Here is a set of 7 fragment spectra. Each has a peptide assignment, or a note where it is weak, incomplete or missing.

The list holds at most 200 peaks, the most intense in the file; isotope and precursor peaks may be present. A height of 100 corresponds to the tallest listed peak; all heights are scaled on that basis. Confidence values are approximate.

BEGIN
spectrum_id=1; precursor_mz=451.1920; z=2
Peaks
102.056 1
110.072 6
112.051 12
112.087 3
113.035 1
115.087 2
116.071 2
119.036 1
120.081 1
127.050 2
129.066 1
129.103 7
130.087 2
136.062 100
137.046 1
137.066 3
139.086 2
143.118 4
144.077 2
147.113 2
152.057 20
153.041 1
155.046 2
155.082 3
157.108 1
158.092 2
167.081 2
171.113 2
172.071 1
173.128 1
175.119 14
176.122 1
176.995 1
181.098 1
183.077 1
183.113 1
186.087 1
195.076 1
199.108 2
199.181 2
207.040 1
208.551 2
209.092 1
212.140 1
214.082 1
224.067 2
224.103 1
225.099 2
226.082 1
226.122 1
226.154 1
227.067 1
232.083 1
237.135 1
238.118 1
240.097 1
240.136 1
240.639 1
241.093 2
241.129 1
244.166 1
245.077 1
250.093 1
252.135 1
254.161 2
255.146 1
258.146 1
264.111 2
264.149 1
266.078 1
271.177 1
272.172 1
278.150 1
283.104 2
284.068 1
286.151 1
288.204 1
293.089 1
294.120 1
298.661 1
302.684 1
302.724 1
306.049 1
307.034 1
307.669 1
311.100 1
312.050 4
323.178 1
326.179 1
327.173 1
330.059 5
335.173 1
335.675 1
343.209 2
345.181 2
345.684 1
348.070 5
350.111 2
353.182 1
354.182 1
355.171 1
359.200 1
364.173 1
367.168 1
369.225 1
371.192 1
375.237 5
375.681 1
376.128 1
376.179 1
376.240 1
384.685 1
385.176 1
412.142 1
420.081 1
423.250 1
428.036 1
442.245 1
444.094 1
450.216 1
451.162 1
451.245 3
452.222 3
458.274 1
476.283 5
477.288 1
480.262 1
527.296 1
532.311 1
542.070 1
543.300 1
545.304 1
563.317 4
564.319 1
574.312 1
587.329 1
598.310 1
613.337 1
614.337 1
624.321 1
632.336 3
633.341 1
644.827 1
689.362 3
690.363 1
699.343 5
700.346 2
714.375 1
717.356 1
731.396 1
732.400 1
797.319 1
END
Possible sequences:
1. NGS[+79.9663]STSLR, probability 0.60
2. NGS[+79.9663]STSIR, probability 0.40
These differ only by I and L, which have the same mass.
Neutral mass: 900.369 Da
Explained peaks (first sequence):
175.119	y1
476.283	y4
375.237	y3
563.317	y5
632.336	y6-H3PO4
112.087	immonium R-NH3
689.362	y7-H3PO4
158.092	y1-NH3
345.181	y7-H3PO4²⁺
241.093	b3-H3PO4
155.046	b2-NH3
144.077	a2
288.204	y2
172.071	b2
157.108	y1-H2O
564.319	y5 M+1
477.288	y4 M+1
176.122	y1 M+1
271.177	y2-NH3
690.363	y7-H3PO4 M+1
633.341	y6-H3PO4 M+1
345.684	y7-H3PO4²⁺ M+1
458.274	y4-H2O
545.304	y5-H2O

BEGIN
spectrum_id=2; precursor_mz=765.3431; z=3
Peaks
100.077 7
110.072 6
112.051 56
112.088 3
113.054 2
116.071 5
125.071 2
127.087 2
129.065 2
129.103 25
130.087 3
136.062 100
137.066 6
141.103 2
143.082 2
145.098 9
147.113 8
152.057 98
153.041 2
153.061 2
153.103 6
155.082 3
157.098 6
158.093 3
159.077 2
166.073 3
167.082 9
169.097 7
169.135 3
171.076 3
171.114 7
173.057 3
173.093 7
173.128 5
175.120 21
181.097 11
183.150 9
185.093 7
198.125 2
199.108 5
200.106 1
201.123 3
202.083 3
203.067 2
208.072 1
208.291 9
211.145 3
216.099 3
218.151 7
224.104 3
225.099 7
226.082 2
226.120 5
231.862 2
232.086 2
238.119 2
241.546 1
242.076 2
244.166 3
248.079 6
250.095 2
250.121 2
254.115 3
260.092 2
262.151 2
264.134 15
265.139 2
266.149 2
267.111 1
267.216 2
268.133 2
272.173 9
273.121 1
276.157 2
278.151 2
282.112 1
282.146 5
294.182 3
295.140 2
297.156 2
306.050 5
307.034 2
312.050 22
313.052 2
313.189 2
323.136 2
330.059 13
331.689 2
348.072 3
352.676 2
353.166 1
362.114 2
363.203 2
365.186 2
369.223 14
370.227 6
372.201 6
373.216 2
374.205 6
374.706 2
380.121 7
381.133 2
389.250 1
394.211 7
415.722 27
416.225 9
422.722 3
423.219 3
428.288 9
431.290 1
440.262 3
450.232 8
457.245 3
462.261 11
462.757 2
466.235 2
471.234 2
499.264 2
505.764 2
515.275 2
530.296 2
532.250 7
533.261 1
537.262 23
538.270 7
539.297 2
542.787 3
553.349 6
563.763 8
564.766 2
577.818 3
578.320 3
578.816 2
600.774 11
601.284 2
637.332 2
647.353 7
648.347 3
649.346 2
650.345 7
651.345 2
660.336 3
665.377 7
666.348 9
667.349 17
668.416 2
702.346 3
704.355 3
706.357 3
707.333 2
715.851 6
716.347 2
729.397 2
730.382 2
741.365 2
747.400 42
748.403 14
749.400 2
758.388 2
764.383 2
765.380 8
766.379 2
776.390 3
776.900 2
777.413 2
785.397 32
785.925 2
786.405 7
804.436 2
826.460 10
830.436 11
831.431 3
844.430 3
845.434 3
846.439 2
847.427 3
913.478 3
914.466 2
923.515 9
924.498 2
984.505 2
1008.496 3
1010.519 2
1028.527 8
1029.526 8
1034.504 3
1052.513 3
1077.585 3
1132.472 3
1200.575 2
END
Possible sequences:
1. ATNTGRTT[+79.9663]PSTPTT[+79.9663]PLSSTSR, probability 0.55
2. ATNTGRTTPST[+79.9663]PTT[+79.9663]PLSSTSR, probability 0.20
3. ATNTGRTTPS[+79.9663]TPTT[+79.9663]PLSSTSR, probability 0.10
The doubt is over which residue is modified.
Neutral mass: 2293.007 Da
Explained peaks (first sequence):
747.400	y7
785.397	b8-H3PO4
415.722	y8-H3PO4²⁺
537.262	y5
175.120	y1
748.403	y7 M+1
830.436	y8-H3PO4
145.098	a2
416.225	TGRT internal
1028.527	y10-H3PO4
563.763	y10²⁺
1029.526	y10-H3PO4 M+1
450.232	y4
786.405	b8-H3PO4 M+1
650.345	y6
173.093	b2
380.121	TT[+79.9663]P internal
538.270	y5 M+1
374.205	y7²⁺
155.082	b2-H2O
158.093	y1-NH3
112.088	immonium R-NH3
702.346	b7
729.397	y7-H2O
749.400	y7 M+2
363.203	y3
651.345	y6 M+1
262.151	y2
730.382	y7-NH3
374.706	y7²⁺ M+1
362.114	TT[+79.9663]P-H2O internal
273.121	NTG internal

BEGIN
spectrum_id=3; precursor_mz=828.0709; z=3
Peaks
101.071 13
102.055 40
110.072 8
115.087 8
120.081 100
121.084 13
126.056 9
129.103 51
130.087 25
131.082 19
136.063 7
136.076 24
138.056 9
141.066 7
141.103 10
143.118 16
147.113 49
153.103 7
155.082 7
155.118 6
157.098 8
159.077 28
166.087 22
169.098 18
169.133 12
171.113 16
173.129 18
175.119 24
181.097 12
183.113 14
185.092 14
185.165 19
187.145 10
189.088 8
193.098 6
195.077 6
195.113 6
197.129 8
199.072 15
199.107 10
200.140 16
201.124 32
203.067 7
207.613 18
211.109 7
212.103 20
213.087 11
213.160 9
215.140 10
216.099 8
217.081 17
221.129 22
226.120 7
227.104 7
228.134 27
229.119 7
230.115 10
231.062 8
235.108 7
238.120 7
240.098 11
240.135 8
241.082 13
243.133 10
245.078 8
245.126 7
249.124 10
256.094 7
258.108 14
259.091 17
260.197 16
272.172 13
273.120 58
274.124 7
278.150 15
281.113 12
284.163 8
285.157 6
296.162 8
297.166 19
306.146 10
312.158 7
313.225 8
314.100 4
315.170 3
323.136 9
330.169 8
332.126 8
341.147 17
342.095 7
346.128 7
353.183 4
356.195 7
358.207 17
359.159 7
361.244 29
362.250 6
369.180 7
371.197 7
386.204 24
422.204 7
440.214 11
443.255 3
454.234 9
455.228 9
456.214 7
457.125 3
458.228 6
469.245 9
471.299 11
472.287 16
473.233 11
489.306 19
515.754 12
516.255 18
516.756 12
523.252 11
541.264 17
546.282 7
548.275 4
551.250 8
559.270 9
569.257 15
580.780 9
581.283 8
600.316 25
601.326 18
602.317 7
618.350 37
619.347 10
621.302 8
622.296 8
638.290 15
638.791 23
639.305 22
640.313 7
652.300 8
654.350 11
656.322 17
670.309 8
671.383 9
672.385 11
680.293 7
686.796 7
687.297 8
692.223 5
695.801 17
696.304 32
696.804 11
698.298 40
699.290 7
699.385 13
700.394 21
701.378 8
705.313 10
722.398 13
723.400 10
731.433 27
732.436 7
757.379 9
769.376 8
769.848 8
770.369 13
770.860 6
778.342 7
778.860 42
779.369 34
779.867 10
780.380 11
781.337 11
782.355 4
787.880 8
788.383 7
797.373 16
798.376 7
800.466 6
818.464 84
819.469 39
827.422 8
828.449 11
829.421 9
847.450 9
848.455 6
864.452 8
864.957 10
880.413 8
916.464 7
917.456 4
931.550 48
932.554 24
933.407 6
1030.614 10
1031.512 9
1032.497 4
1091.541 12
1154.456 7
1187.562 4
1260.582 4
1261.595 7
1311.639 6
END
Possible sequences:
1. SANLSTT[+79.9663]PPTGSEEVLSLEQTIK, probability 0.55
2. SANLSTTPPTGS[+79.9663]EEVLSLEQTIK, probability 0.15
3. SANLSTTPPT[+79.9663]GSEEVLSLEQTIK, probability 0.10
4. SANLST[+79.9663]TPPTGSEEVLSLEQTIK, probability 0.10
The doubt is over which residue is modified.
Neutral mass: 2481.191 Da
Explained peaks (first sequence):
818.464	y7
273.120	b3
129.103	y1-H2O
147.113	y1
931.550	y8
102.055	immonium E
819.469	y7 M+1
618.350	y5
361.244	y3
159.077	b2
731.433	y6
130.087	y1-NH3
932.554	y8 M+1
386.204	b4
489.306	y4
131.082	a2
358.207	a4
341.147	EQT-H2O internal
260.197	y2
278.150	PPT-H2O internal
569.257	PPTGSE internal
101.071	immonium Q
440.214	PPTGS internal
473.233	b5
471.299	y4-H2O
1030.614	y9
864.957	y16²⁺ M+1
455.228	b5-H2O
330.169	SLE internal
864.452	y16²⁺
296.162	PPT internal
732.436	y6 M+1
346.128	SEE internal
256.094	b3-NH3
312.158	SLE-H2O internal
245.126	a3
369.180	b4-NH3
456.214	b5-NH3
274.124	b3 M+1
359.159	EQT internal
141.066	b2-H2O
458.228	SLEQ internal
362.250	y3 M+1
353.183	PPTG internal

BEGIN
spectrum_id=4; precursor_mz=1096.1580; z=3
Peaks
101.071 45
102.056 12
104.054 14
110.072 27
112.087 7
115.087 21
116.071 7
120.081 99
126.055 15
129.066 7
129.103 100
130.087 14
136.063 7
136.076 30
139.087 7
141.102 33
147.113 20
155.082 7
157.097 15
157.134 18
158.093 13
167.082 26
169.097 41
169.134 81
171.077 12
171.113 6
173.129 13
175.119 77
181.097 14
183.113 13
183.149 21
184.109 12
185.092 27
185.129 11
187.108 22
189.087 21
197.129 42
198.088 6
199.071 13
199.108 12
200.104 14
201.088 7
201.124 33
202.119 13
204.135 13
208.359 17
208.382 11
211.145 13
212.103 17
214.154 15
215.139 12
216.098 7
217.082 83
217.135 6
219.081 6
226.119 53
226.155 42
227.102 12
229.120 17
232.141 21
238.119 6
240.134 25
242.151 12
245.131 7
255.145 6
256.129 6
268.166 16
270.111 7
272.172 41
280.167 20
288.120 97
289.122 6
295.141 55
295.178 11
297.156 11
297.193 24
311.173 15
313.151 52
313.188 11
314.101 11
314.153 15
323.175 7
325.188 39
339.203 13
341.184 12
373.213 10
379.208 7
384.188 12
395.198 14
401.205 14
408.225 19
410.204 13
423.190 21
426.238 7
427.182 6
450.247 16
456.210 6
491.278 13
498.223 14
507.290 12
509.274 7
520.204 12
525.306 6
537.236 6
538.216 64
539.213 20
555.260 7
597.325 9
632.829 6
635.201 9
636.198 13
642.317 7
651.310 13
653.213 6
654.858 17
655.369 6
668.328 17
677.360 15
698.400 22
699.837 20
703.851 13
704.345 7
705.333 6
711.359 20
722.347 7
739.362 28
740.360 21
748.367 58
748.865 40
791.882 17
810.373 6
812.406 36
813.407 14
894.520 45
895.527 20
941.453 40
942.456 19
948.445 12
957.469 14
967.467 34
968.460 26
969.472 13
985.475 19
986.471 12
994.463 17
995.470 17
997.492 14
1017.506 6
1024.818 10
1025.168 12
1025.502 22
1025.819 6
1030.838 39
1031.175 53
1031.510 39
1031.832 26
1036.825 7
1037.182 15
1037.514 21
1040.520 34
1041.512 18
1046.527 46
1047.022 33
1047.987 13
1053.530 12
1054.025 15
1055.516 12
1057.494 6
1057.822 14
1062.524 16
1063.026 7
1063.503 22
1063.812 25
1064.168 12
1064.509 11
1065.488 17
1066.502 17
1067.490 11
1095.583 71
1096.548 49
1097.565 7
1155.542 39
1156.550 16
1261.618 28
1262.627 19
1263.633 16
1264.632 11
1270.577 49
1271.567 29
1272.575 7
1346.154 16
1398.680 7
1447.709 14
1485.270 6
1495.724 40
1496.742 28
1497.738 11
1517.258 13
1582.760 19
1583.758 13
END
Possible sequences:
1. SEAIAS[+79.9663]SRNS[+79.9663]PLSMLSPKDDVETNFAFGR, probability 0.50
2. SEAIASS[+79.9663]RNS[+79.9663]PLSMLSPKDDVETNFAFGR, probability 0.25
3. SEAIASSRNS[+79.9663]PLS[+79.9663]MLSPKDDVETNFAFGR, probability 0.15
The doubt is over which residue is modified.
Neutral mass: 3285.452 Da
Explained peaks (first sequence):
120.081	immonium F
288.120	b3
217.082	b2
175.119	y1
748.367	y13²⁺
1270.577	y11
748.865	y13²⁺ M+1
1495.724	y13
941.453	y8
1155.542	y10
812.406	y7
1040.520	y9
739.362	y13-H2O²⁺
1063.503	prec-H3PO4³⁺
232.141	y2
189.087	a2
711.359	y6
699.837	y12²⁺
1582.760	y14
942.456	y8 M+1
791.882	y14²⁺
1156.550	y10 M+1
1062.524	y19²⁺
450.247	y4
1054.025	y19-H2O²⁺ M+1
104.054	immonium M
401.205	b4
813.407	y7 M+1
957.469	y17²⁺
1583.758	y14 M+1
199.071	b2-H2O
158.093	y1-NH3
341.184	PKD internal
102.056	immonium E
1053.530	y19-H2O²⁺
948.445	y17-H2O²⁺
313.188	SPK internal
295.178	SPK-H2O internal
597.325	y5
1063.026	y19²⁺ M+1
379.208	y3
1398.680	y12
112.087	immonium R-NH3
270.111	b3-H2O
456.210	PKDD internal
289.122	b3 M+1

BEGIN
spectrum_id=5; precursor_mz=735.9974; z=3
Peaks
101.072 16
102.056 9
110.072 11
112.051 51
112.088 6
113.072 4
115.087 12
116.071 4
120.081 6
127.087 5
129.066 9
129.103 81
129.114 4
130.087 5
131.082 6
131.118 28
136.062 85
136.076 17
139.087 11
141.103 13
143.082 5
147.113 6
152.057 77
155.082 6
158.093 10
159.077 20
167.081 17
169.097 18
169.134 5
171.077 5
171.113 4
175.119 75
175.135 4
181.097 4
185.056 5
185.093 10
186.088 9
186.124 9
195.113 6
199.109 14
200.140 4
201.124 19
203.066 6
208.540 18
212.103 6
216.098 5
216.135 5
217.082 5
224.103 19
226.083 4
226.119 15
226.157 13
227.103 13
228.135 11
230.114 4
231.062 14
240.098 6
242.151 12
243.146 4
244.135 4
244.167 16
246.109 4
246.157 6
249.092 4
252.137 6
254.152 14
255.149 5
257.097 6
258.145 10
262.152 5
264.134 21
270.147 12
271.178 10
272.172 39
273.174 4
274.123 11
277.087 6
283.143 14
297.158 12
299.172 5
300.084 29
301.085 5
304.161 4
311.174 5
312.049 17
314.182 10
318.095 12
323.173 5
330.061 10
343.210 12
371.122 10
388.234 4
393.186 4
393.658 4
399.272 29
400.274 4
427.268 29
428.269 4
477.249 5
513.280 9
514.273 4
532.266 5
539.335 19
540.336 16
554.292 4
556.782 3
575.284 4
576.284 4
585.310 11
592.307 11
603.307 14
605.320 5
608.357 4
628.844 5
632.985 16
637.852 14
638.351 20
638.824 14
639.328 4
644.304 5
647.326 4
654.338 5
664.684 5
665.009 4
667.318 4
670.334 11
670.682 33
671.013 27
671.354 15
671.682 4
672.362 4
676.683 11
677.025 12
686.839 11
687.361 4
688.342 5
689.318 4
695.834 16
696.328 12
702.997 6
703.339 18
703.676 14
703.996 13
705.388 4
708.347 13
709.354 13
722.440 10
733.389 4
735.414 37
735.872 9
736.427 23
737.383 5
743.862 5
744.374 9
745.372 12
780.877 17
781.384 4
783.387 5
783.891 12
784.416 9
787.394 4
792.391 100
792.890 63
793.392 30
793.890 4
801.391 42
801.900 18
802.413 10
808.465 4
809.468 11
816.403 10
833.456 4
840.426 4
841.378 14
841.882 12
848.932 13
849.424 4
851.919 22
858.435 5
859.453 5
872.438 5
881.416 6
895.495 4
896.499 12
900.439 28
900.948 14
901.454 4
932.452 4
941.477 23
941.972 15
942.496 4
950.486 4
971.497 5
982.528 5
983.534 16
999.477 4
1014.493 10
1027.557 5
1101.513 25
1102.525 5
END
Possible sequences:
1. KGGALPATMSGASRAS[+79.9663]AGS[+79.9663]AAAR, probability 0.30
2. KGGALPATMSGAS[+79.9663]RASAGS[+79.9663]AAAR, probability 0.10
3. KGGALPATMS[+79.9663]GASRASAGS[+79.9663]AAAR, probability 0.05
The doubt is over which residue is modified.
Neutral mass: 2204.970 Da
Explained peaks (first sequence):
175.119	y1
399.272	a5
427.268	b5
703.339	prec-H3PO4³⁺
169.097	b2-NH3
226.119	b3-NH3
703.676	prec-H3PO4³⁺ M+1
254.152	b6-NH3²⁺
841.378	y18-H3PO4²⁺
841.882	y18-H3PO4²⁺ M+1
297.158	b4-NH3
585.310	y7-H3PO4
670.334	b15-NH3²⁺
314.182	b4
158.093	y1-NH3
186.124	b2
112.088	immonium R-NH3
246.157	y2
971.497	b11
477.249	b11-H2O²⁺
428.269	b5 M+1
514.273	y6-H3PO4
243.146	b3
388.234	y4
129.114	immonium R
113.072	b3-H2O²⁺
400.274	a5 M+1
556.782	b13-NH3²⁺

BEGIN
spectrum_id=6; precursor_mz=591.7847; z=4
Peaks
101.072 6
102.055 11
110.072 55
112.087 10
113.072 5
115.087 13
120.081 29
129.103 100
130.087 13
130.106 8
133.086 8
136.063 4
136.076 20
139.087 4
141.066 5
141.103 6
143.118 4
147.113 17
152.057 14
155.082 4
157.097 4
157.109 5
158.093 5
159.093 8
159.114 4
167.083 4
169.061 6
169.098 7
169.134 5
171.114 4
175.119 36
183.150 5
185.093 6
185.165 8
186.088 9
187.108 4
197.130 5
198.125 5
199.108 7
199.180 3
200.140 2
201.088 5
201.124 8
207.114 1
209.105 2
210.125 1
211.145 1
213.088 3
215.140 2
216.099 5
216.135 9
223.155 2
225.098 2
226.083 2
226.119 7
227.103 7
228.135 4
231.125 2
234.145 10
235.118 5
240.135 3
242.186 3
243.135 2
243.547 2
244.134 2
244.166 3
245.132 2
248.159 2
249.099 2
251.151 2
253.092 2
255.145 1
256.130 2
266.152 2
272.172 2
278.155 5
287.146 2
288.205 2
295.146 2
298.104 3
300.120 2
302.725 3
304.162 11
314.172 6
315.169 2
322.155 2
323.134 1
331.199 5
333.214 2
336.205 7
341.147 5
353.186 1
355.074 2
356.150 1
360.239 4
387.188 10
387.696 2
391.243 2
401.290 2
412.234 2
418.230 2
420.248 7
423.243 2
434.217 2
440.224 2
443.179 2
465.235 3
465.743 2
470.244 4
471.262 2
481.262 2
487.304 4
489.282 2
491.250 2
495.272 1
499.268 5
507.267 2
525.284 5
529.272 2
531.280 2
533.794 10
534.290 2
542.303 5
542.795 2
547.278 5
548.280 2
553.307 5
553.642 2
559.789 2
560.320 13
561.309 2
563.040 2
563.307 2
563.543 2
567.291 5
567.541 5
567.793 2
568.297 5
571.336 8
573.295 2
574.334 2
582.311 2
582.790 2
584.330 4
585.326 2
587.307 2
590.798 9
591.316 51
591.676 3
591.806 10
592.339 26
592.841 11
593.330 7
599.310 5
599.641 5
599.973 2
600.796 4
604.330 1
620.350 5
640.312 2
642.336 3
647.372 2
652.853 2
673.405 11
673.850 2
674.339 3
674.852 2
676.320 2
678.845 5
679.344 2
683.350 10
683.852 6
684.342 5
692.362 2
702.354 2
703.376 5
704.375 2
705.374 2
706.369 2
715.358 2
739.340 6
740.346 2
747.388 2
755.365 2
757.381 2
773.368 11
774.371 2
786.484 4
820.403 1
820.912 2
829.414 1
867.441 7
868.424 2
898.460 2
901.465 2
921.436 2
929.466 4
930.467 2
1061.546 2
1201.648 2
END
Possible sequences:
1. RSSVS[+79.9663]KPARDPSDKPEESPSK, probability 0.45
2. RS[+79.9663]SVSKPARDPSDKPEESPSK, probability 0.25
3. RSS[+79.9663]VSKPARDPSDKPEESPSK, probability 0.20
The doubt is over which residue is modified.
Neutral mass: 2363.110 Da
Explained peaks (first sequence):
129.103	y1-H2O
147.113	y1
130.087	y1-NH3
102.055	immonium E
773.368	y7
533.794	b10-H3PO4²⁺
234.145	y2
387.188	y7²⁺
683.350	b13-H3PO4²⁺
112.087	immonium R-NH3
216.135	y2-H2O
130.106	y1-H2O M+1
683.852	b13-H3PO4²⁺ M+1
314.172	y3-NH3
331.199	y3
547.278	y5
499.268	b5-H3PO4
567.541	prec-H3PO4⁴⁺ M+1
567.291	prec-H3PO4⁴⁺
600.796	y11²⁺
157.097	y3-H2O²⁺
567.793	prec-H3PO4⁴⁺ M+2
774.371	y7 M+1
418.230	y4
412.234	b4-H2O
901.465	y8
548.280	y5 M+1
755.365	y7-H2O
676.320	y6
820.912	y15²⁺ M+1
207.114	b4-NH3²⁺
820.403	y15²⁺

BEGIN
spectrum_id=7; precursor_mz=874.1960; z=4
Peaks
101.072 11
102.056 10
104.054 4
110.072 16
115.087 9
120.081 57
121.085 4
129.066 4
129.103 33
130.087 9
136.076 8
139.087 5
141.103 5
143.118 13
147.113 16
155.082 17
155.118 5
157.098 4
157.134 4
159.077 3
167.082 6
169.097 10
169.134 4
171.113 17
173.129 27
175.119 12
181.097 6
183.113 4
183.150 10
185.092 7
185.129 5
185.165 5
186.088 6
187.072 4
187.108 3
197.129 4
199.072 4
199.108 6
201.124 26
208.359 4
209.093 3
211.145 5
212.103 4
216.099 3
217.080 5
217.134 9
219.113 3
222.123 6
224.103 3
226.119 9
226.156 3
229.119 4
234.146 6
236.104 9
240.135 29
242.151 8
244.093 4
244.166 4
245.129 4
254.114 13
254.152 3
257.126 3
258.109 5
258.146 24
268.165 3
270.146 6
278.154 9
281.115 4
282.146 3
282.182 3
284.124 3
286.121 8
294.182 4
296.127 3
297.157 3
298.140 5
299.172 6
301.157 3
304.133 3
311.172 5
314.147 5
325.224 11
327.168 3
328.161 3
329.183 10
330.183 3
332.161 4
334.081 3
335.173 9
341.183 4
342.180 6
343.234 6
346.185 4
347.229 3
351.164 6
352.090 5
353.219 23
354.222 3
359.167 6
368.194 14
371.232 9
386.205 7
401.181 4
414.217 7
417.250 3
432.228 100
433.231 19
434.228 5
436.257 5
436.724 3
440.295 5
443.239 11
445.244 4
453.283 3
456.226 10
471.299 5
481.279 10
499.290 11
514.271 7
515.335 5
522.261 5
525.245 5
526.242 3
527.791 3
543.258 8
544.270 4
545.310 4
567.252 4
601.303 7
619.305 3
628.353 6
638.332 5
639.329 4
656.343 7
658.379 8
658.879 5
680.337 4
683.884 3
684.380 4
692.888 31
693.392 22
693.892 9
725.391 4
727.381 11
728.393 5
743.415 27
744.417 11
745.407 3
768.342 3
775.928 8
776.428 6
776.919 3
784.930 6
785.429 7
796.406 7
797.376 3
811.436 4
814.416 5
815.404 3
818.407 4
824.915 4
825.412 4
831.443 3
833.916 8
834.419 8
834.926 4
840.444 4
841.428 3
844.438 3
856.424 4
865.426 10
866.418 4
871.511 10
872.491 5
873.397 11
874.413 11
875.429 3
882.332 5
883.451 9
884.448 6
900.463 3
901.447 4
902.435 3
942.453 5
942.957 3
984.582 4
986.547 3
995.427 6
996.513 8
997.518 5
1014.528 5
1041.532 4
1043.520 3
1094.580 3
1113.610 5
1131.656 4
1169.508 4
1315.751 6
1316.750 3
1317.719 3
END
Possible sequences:
1. GLSIQPPFNSLASSLVSEPSS[+79.9663]PSFIKPTIPGMK, probability 0.85
Precursor error: -1.9 ppm
Neutral mass: 3492.755 Da
Explained peaks:
432.228	y4
120.081	immonium F
129.103	y1-H2O
692.888	y13-H3PO4²⁺
240.135	b3-H2O
743.415	y7
173.129	LS-CO internal
201.124	LS internal
258.146	b3
353.219	b4-H2O
693.392	y13-H3PO4²⁺ M+1
433.231	y4 M+1
171.113	b2
155.082	PG internal
147.113	y1
143.118	a2
101.072	immonium Q
744.417	y7 M+1
499.290	b5
169.097	VS-H2O internal
871.511	y8
481.279	b5-H2O
456.226	PPFN internal
183.150	IP-CO internal
102.056	immonium E
329.183	SIQ internal
693.892	y13-H3PO4²⁺ M+2
278.154	y2
217.134	PF-CO internal
226.119	QP internal
130.087	y1-NH3
335.173	y3
371.232	b4
242.151	IQ internal
658.379	y12²⁺
833.916	y15²⁺
543.258	PPFNS internal
834.419	y15²⁺ M+1
286.121	PGM internal
414.217	y4-H2O
386.205	NSLA internal
185.092	PS internal
785.429	y15-H3PO4²⁺ M+1
656.343	PPFNSL internal
181.097	PT-H2O internal
343.234	a4
1315.751	y12
167.082	PS-H2O internal
342.180	PPF internal
784.930	y15-H3PO4²⁺
199.108	PT internal
628.353	y6-H2O
311.172	SIQ-H2O internal
211.145	IP internal
185.129	LA internal
352.090	PSS[+79.9663] internal
436.257	y8²⁺
658.879	y12²⁺ M+1
183.113	LS-H2O internal
984.582	y9
825.412	y15-H2O²⁺ M+1
157.134	LA-CO internal
157.098	PS-CO internal
121.085	immonium F M+1
245.129	PF internal
445.244	PSFI internal
824.915	y15-H2O²⁺
1131.656	y10
332.161	PSF internal
545.310	y5
834.926	y15²⁺ M+2
104.054	immonium M
1041.532	b10
159.077	AS internal
187.108	VS internal
330.183	SIQ internal M+1
354.222	b4-H2O M+1
226.156	KP internal
334.081	PSS[+79.9663]-H2O internal
1316.750	y12 M+1
268.165	IPG internal

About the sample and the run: Organism of origin: Neurospora crassa. The study asks how Neurospora crassa changes protein phosphorylation in the first minutes after sensing plant cell wall-related sugars. Sucrose-grown wild-type mycelium was starved briefly, then shifted for 2 min to D-galacturonic acid plus L-rhamnose, D-glucose, D-xylose, cellobiose or glucomannodextrins, or kept for 1 h without carbon, with 4 biological replicates. Global proteome and IMAC-enriched phosphoproteome were measured label-free. Protein digestion was performed with trypsin. Mass spectrometer used: Q Exactive.